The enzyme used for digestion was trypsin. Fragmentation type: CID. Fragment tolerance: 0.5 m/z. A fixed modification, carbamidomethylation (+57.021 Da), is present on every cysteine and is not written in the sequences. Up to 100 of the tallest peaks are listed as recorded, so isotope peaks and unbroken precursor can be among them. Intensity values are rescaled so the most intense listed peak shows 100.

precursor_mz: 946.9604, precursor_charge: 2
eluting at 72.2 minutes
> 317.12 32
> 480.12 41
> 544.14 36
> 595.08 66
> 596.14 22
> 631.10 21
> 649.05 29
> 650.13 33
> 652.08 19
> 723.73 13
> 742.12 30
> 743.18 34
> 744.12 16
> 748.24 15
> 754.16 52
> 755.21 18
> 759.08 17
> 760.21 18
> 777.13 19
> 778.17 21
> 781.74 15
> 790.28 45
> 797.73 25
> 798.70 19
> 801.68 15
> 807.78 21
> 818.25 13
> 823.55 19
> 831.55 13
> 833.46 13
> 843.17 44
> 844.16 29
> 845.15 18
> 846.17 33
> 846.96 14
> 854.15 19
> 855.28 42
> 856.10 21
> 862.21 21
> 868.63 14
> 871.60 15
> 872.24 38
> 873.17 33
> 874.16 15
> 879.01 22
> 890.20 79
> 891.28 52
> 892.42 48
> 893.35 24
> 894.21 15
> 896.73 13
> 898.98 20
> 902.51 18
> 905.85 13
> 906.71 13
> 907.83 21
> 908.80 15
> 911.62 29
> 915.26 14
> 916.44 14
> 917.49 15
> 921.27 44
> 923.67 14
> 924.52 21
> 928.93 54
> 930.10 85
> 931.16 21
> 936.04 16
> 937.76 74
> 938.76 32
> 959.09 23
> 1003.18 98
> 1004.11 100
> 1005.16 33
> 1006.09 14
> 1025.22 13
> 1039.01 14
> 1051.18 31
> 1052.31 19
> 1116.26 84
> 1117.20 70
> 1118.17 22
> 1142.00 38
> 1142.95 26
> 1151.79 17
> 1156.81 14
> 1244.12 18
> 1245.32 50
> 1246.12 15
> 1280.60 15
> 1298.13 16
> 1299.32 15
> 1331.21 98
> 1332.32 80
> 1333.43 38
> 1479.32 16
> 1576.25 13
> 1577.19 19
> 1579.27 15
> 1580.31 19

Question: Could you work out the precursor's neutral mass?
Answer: Computed: 1891.906 Da. Method: (m/z − 1.00728) × 2.

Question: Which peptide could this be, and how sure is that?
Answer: ALETFSQLCTFDYGLK
Certainty: 99%

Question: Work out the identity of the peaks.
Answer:
m/z 317.12: y3+
m/z 480.12: y4+
m/z 544.14: b5-H2O+
m/z 595.08: y5+
m/z 596.14: y5+ 13C
m/z 631.10: b6-H2O+
m/z 649.05: b6+
m/z 742.12: y6+
m/z 759.08: b7-H2O+
m/z 760.21: b7-NH3+
m/z 777.13: b7+
m/z 790.28: y13++
m/z 843.17: y7+
m/z 844.16: y7+ 13C
m/z 862.21: a8+
m/z 872.24: b8-H2O+
m/z 890.20: b8+
m/z 891.28: b8+ 13C
m/z 937.76: parent-H2O++
m/z 1003.18: y8+
m/z 1116.26: y9+
m/z 1117.20: y9+ 13C
m/z 1331.21: y11+
m/z 1332.32: y11+ 13C

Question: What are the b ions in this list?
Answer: b6, b7 and b8.

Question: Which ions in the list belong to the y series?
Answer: y3, y4, y5, y6, y7, y8, y9, y11 and y13.